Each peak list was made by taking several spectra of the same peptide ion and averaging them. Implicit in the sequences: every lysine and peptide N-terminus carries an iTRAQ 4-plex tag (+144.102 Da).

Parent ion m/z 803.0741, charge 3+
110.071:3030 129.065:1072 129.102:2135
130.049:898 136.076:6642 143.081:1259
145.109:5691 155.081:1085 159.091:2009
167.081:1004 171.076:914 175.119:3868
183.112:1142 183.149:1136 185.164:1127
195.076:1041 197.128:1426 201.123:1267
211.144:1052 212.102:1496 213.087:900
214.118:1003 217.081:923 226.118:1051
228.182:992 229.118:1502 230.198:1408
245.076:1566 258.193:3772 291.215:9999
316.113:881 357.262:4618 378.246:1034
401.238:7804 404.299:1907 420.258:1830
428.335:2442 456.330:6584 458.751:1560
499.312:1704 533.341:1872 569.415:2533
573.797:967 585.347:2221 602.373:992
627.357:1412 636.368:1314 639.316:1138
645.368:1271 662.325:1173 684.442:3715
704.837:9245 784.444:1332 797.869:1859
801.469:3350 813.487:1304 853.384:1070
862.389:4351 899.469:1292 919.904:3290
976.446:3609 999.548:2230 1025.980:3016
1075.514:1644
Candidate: LVVLDEADMMTEDAQSALRR - 99%
PTMs: only the fixed ones | Formula: C97[13C]3H171N28[15N]O35S2
Interpreted peaks:
m/z 145.11: whole tag
m/z 175.12: y1
m/z 201.12: LD-CO internal
m/z 217.08: DE-CO internal
m/z 229.12: LD internal
m/z 230.20: a1
m/z 245.08: DE internal
m/z 258.19: b1
m/z 316.11: DEA internal
m/z 357.26: b2
m/z 401.24: y7++
m/z 428.34: a3
m/z 456.33: b3
m/z 458.75: y8++
m/z 569.42: b4
m/z 573.80: y10++
m/z 585.35: y5-NH3
m/z 602.37: y5
m/z 639.32: y11++
m/z 684.44: b5
m/z 704.84: y12++
m/z 784.44: y7-NH3
m/z 797.87: y14++
m/z 801.47: y7
m/z 813.49: b6
m/z 853.38: y15-H2O++
m/z 862.39: y15++
m/z 899.47: y8-NH3
m/z 919.90: y16++
m/z 976.45: y17++
m/z 999.55: b8
m/z 1025.98: y18++
m/z 1075.51: y19++

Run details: Sample species: Plasmodium falciparum. These are HCD spectra.